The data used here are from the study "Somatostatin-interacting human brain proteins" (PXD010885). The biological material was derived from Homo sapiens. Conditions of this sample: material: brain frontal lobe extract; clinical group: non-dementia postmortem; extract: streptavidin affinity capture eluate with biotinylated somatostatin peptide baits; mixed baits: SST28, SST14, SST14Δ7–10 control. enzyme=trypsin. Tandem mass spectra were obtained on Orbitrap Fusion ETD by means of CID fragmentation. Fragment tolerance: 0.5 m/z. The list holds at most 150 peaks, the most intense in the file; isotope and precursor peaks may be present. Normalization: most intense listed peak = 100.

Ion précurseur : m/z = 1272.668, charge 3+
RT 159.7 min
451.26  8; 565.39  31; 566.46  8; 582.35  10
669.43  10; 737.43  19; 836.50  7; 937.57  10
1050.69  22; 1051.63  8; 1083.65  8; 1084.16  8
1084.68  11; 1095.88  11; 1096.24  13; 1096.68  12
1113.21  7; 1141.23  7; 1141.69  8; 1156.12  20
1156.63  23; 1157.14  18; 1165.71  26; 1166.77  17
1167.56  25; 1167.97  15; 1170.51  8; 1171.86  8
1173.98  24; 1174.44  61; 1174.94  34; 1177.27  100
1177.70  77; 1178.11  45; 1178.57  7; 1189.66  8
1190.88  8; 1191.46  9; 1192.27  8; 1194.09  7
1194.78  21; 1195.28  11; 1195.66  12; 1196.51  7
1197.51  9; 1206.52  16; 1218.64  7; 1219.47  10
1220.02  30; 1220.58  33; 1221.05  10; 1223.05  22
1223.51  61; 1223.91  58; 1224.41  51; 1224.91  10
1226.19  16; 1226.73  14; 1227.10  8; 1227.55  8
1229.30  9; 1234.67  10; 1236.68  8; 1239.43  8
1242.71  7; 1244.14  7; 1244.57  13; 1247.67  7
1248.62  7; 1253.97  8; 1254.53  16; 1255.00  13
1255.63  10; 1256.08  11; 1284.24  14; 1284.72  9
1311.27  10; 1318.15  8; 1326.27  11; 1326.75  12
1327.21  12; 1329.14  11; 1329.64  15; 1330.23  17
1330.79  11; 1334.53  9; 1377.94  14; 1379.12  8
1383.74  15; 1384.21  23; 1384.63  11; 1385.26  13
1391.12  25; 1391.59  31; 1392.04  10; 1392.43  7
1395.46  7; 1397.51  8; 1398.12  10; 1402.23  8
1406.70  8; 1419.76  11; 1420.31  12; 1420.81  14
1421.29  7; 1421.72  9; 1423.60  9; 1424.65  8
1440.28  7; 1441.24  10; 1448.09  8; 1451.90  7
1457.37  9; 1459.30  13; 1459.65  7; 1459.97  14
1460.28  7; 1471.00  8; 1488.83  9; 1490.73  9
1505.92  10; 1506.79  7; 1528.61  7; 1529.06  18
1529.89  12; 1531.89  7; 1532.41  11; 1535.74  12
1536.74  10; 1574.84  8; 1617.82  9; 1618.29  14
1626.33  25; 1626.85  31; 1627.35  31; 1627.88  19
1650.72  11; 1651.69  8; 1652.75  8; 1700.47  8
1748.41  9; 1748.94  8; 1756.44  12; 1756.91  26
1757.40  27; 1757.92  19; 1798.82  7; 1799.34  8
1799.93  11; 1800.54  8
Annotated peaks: 451.26 -> y1+ +K[iTRAQ8plex], 565.39 -> y2+ +N, 737.43 -> y4+ +GN[Deamidated], 836.50 -> y5+ +V, 937.57 -> y6+ +T, 1050.69 -> y7+ +L, 1165.71 -> y8+ +D, 1377.94 -> y10+ +IV, 1505.92 -> y11+ +Q, 1083.65 -> y14++ +LK[iTRAQ8plex]D, 1141.23 -> y15++ +D, 582.35 -> b2+ +[iTRAQ8plex]-NY, 669.43 -> b3+ +S, 1206.52 -> b7+, 1420.81 -> b9+ +TI, 1535.74 -> b10+ +D, 1650.72 -> b11+ +D, 1156.12 -> b14++ +LK[iTRAQ8plex]D, 1220.58 -> b15++ +Q, 1326.27 -> b17++ +IV, 1383.74 -> b18++ +D, 1440.28 -> b19++ +L, 1490.73 -> b20++ +T, 1626.33 -> b23++ +VGN[Deamidated], 1247.67 -> y9-NH3+, 1488.83 -> y11-NH3+, 566.46 -> y2+ iso1, 1051.63 -> y7+ iso1, 1166.77 -> y8+ iso1, 1248.62 -> y9-NH3+ iso1, 1379.12 -> y10+ iso1, 1506.79 -> y11+ iso1, 1536.74 -> b10+ iso1, 1651.69 -> b11+ iso1
Sequence: [iTRAQ8plex]-NYSPYYNTIDDLK[iTRAQ8plex]DQIVDLTVGN[Deamidated]NK[iTRAQ8plex]
Confidence in the match: very likely
Modifications: an iTRAQ 8-plex tag on the N-terminus, an iTRAQ 8-plex tag on K13, deamidation on N23 and an iTRAQ 8-plex tag on K25 | Formula: C149[13C]21H267N40[15N]3O55 | Share of listed intensity explained: 20% | Species: Homo sapiens | Observed mass: 3814.982 Da